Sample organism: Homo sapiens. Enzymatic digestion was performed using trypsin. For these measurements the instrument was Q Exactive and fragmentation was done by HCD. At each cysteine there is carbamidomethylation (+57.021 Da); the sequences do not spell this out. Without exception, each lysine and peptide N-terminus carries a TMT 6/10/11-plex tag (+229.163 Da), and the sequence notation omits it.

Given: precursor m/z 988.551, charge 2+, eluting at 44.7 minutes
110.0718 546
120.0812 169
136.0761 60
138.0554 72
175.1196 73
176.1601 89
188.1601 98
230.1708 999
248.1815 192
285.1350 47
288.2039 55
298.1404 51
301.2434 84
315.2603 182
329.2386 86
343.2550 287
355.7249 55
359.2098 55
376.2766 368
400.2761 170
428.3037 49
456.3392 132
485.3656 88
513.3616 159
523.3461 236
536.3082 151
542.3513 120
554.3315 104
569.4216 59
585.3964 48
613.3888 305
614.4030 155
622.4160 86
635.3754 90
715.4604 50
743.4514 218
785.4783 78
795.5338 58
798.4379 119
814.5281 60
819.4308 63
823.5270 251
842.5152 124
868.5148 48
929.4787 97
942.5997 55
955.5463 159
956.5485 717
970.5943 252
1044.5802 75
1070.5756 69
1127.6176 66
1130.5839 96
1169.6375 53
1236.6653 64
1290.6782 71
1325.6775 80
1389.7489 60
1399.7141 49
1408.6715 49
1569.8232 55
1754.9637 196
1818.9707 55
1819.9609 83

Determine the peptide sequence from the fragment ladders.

With m/z 988.551 and charge 2+, the precursor has a neutral mass of 1975.087 Da.

y ladder, read from the C-terminal end, beginning with water plus a proton (19.018):
y1 376.2766: +357.2588 = K(+229.16)
y2 523.3461: +147.0695 = F
y3 622.4160: +99.0699 = V
y4 785.4783: +163.0623 = Y
From the last y ion up to MH+: 1190.62 = unidentified residues

Here is the b series, read from the N-terminus and starting from a proton (1.007):
b1 343.2550: +342.2477 = L/I with the terminal +229.16
b2 400.2761: +57.0211 = G
b3 513.3616: +113.0855 = L/I
b4 614.4030: +101.0414 = T
b5 743.4514: +129.0484 = E
b6 842.5152: +99.0638 = V
b8 1044.5802: +202.0650 = a gap consistent with A + M, or D + S

Across the two ladders, b 1044.5802 to the complement of y 785.4783: 147.04 = M(+15.99)

Together the steps give LGLTEV[gap 202.0650]M[Oxidation]YVFK, with each open stretch written as its mass. Read L as L or I.

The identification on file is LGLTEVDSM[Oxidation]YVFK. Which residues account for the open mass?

202.0650 Da is DS, whose residues add up to 202.059.
Total: 1975.074 Da calculated, 1975.087 Da from the precursor.

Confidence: 99%
Fragment ions: 120.0812 = imm. F, 136.0761 = imm. Y, 230.1708 = whole tag, 315.2603 = a1, 343.2550 = b1, 376.2766 = y1, 400.2761 = b2, 485.3656 = a3, 513.3616 = b3, 523.3461 = y2, 614.4030 = b4, 622.4160 = y3, 715.4604 = a5, 743.4514 = b5, 785.4783 = y4, 814.5281 = a6, 842.5152 = b6, 868.5148 = y5-CH4SO, 955.5463 = y6-CH4SO, 956.5485 = precursor-CH4SO(2+), 1044.5802 = b8, 1070.5756 = y7-CH4SO, 1127.6176 = b9-CH4SO, 1169.6375 = y8-CH4SO, 1290.6782 = b10-CH4SO, 1389.7489 = b11-CH4SO